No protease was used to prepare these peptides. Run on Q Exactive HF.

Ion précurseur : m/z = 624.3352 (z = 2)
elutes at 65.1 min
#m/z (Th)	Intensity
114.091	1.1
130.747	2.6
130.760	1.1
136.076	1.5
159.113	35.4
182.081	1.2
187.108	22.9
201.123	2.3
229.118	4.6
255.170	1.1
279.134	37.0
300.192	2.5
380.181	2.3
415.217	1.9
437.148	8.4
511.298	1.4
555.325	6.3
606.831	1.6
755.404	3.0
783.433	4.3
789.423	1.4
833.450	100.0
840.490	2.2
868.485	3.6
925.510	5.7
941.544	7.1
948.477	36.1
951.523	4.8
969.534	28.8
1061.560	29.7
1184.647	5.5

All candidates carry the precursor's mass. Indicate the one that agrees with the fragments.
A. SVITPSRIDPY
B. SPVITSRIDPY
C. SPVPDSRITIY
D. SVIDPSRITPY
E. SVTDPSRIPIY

Answer: D
Looking at matched b and y ions, we get 7 for A, 3 for B, 1 for C, 12 for D and 3 for E.

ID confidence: firm, 99%
Peak annotations: y_1 = 182.08, y_2 = 279.13, y_3 = 380.18, y_7 = 833.45, y_8 = 948.48, y_9 = 1061.56, b_2 = 187.11, b_3 = 300.19, b_4 = 415.22, b_7 = 755.40, b_8 = 868.49, b_9 = 969.53, b_9-H2O = 951.52, a_2 = 159.11, a_8 = 840.49, a_9 = 941.54, internal ID-CO = 201.12, internal ID = 229.12, internal PSRIT = 555.33, immonium Y = 136.08